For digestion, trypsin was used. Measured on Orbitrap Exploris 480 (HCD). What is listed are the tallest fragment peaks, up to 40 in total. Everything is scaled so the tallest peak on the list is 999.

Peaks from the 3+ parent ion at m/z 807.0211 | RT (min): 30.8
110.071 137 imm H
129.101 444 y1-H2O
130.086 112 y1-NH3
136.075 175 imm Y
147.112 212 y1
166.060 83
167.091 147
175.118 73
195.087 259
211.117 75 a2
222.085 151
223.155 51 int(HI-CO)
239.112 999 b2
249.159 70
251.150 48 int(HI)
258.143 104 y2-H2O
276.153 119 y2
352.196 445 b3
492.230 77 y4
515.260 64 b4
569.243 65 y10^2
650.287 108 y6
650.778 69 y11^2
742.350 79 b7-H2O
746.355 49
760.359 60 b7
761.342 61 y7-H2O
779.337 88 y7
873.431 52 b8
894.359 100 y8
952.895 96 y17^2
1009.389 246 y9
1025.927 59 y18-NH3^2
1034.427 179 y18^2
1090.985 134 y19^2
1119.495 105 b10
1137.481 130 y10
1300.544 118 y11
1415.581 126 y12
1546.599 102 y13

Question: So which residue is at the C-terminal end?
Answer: Lysine, i.e. K.

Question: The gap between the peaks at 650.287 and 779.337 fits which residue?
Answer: The match is glutamate (E): gap 129.050, residue mass 129.043.

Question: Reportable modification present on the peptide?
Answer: No.

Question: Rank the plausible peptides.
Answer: THIYSGTLMDYKDDEGTSEEK
Certainty: 99%

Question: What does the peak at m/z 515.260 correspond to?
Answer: At m/z 515.260: b4, corresponding to the first 4 residues (THIY), charge 1+.

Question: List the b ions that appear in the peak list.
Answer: b2, b3, b4, b7, b8 and b10.

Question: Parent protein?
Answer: Tyrosine-protein kinase JAK1 (JAK1, P23458), residues 595 to 615.